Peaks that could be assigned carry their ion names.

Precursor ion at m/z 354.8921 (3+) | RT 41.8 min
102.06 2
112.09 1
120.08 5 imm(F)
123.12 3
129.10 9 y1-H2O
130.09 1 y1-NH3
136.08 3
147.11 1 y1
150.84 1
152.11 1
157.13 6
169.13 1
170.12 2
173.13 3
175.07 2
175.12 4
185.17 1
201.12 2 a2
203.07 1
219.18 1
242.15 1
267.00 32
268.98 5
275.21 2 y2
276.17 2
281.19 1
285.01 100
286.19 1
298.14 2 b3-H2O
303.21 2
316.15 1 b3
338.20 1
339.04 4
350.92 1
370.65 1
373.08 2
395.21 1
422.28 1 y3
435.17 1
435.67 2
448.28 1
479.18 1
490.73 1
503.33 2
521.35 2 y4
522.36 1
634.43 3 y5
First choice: IDSILVFKK, probability 90%
Molecular formula: C51H87N11O13
Precursor mass error: +5.6 ppm
Share of listed intensity explained: 13%
Bond coverage: 6 of 8
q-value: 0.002
Taxon: Saccharomyces cerevisiae
Order taken from the database: I1-S3

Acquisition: organism=Saccharomyces cerevisiae. Experimental condition: material: mitochondria; genotype: fmp40 deletion; method: Orbitrap Exploris 480, DDA positive mode. Proteins were digested with trypsin. Fragmentation type: HCD.